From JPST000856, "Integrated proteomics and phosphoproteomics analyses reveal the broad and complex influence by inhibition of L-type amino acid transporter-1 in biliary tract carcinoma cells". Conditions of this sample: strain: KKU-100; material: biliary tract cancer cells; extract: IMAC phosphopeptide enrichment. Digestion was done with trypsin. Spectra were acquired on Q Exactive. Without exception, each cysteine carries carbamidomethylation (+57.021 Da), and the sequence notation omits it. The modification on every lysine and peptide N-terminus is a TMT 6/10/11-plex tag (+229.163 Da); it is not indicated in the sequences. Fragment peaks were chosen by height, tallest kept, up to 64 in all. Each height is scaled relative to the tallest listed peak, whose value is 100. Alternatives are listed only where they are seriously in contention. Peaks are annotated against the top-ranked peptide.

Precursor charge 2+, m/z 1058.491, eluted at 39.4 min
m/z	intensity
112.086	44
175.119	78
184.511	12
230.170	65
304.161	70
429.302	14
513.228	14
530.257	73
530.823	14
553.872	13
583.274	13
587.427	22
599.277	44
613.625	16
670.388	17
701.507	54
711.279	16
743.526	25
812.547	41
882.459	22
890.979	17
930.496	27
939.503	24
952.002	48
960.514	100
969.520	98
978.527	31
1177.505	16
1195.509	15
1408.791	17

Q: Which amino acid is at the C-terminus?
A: R = arginine.

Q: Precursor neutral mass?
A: 2114.967 Da, the result of (m/z minus 1.00728) times 2.

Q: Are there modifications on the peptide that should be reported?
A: The answer is yes: phosphorylation on S3 and phosphorylation on S8.

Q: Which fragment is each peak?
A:
175.119 → y1 +R
304.161 → y2 +E
530.257 → y4 +PE
587.427 → b1 +K
743.526 → b2 +R
513.228 → y4-17
599.277 → y5-98
812.547 → b3-98
112.086 → imm. R-17
230.170 → whole tag

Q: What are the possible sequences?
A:
1. KRS[+79.9663]WGHES[+79.9663]PEER | very strong

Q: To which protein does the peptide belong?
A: G patch domain-containing protein 8 (GPATCH8, Q9UKJ3), residues 1007 to 1018.

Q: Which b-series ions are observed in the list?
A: b1 and b2.